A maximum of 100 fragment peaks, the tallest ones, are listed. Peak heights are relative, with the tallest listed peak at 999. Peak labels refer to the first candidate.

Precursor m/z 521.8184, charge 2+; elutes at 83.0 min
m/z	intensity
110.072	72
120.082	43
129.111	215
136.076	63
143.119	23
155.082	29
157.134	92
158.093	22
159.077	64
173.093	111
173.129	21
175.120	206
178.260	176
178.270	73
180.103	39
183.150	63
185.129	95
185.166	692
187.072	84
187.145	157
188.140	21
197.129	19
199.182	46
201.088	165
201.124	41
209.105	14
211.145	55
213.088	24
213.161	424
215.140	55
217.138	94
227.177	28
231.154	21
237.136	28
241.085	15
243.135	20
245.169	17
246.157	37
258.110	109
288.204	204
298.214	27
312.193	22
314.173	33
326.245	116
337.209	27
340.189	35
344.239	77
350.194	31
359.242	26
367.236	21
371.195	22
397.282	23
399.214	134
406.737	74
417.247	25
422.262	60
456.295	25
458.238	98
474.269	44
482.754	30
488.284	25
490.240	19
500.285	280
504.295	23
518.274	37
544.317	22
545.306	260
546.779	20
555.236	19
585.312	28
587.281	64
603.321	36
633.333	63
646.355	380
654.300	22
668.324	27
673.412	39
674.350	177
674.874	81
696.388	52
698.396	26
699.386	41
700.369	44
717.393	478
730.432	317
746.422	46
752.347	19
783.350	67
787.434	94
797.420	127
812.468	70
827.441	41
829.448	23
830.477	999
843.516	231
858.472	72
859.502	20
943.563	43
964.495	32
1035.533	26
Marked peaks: 830.477 [y8], 185.166 [a2], 717.393 [y7], 213.161 [b2], 646.355 [y6], 545.306 [y5], 175.120 [y1], 326.245 [b3], 173.093 [internal AT], 185.129 [internal LA], 157.134 [internal LA-28], 406.737 [y8-18(2+)], 812.468 [y8-18], 159.077 [internal TG], 215.140 [internal IE-28], 199.182 [internal IL-28], 700.369 [y7-17], 943.563 [y9], 699.386 [y7-18], 314.173 [internal AIE], 350.194 [y7-18(2+)], 155.082 [internal AT-18], 227.177 [internal IL], 298.214 [internal ILA], 488.284 [y4], 417.247 [y3], 397.282 [b4], 371.195 [internal GAIE], 158.093 [y1-17], 243.135 [internal IE]
Interpretation: VILATGAIER [probable]
Modified residues: none
Explained intensity: 50%
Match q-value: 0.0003
Order not shown by the fragments: I8-E9

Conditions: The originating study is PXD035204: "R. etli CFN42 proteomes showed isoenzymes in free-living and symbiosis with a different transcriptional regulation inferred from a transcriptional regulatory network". Organism(s): Rhizobium etli CFN 42. Peptides were produced with trypsin as the protease. Fragmentation was carried out by HCD, with LTQ as the instrument.